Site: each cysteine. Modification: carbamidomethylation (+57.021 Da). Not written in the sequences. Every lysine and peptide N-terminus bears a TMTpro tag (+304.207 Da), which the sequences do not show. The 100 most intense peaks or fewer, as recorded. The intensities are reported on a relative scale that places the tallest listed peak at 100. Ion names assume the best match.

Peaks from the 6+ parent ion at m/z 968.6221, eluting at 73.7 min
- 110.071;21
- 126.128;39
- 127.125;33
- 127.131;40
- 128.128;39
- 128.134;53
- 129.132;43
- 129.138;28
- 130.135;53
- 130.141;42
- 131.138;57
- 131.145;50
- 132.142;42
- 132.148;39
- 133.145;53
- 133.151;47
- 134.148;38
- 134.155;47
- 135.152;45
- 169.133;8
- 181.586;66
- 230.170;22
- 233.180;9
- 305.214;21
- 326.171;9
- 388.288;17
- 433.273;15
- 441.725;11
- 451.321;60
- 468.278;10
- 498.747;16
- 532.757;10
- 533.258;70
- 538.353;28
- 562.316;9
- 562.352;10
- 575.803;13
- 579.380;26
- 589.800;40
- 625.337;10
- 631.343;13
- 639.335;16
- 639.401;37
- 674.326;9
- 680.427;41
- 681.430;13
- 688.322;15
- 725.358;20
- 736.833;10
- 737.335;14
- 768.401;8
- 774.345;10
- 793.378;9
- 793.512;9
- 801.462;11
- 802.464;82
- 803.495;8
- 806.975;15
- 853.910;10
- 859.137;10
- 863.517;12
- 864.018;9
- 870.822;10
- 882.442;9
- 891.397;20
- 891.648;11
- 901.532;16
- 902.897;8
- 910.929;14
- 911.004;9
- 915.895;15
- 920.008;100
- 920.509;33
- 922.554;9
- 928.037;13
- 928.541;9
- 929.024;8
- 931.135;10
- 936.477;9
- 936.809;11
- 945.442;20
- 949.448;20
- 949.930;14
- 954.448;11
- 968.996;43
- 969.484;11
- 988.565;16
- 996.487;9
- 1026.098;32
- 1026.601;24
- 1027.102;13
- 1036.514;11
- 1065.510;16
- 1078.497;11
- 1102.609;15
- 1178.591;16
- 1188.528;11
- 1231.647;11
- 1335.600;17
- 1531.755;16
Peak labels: y1+ at 451.321 | y2+ at 579.380 | y3+ at 680.427 | y4+ at 793.512 | y5+ at 922.554 | y8++ at 806.975 | y9++ at 863.517 | y10++ at 928.037 | y12++ at 1026.098 | b1+ at 433.273 | b2+ at 562.316 | b6+ at 949.448 | b7+ at 1078.497 | b9+ at 1335.600 | b10++ at 736.833 | b11++ at 793.378 | y2-NH3+ at 562.352 | internal-EPV at 326.171 | H immonium at 110.071 | tag ion at 305.214 | reporter at 126.128 | reporter at 127.125 | reporter at 127.131 | reporter at 128.128 | reporter at 128.134 | reporter at 129.132 | reporter at 129.138 | reporter at 130.135 | reporter at 130.141 | reporter at 131.138 | reporter at 131.145 | reporter at 132.142 | reporter at 132.148 | reporter at 133.145 | reporter at 133.151 | reporter at 134.148 | reporter at 134.155 | reporter at 135.152 | y3+ isotope at 681.430 | b10++ isotope at 737.335 | y9++ isotope at 864.018 | y10++ isotope at 928.541 | y12++ isotope at 1026.601 | y12++ 2nd isotope at 1027.102
Likeliest peptide: QEGNTDEQEHIQS[Phospho]DHHDDKS[Phospho]NGNNEEPVELKEEEITQK
How sure: very high, 99%
Alternative assignments: none in contention
Modified residues: phosphorylation on S13 and phosphorylation on S20; Chemical formula: C211[13C]28H379N59[15N]8O95P2; Calculated mass: 5805.7063 Da; Backbone bonds with an ion: 16 of 37; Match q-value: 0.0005; Precursor neutral mass: 5805.689 Da

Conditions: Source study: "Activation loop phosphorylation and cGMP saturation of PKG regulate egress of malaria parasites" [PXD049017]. The sample analysed here came from Plasmodium falciparum 3D7. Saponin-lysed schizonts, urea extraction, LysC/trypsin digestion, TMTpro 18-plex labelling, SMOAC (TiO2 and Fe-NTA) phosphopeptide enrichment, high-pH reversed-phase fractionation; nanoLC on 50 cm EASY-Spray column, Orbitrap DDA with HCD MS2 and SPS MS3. Experimental condition: strain: 3D7; material: schizonts; treatment: compound 2 for 2 h then washout for 15 min; extract: phosphopeptides (SMOAC TiO2 and Fe-NTA), high pH reversed-phase fraction; tmt mix: PKG-GFP control, pkg T695A and pkg T695E lines (rapamycin treated), 3 biological x 2 technical replicates; fraction: 4. Protein cleavage by trypsin. The spectra come from Orbitrap Eclipse, and fragmentation was by HCD.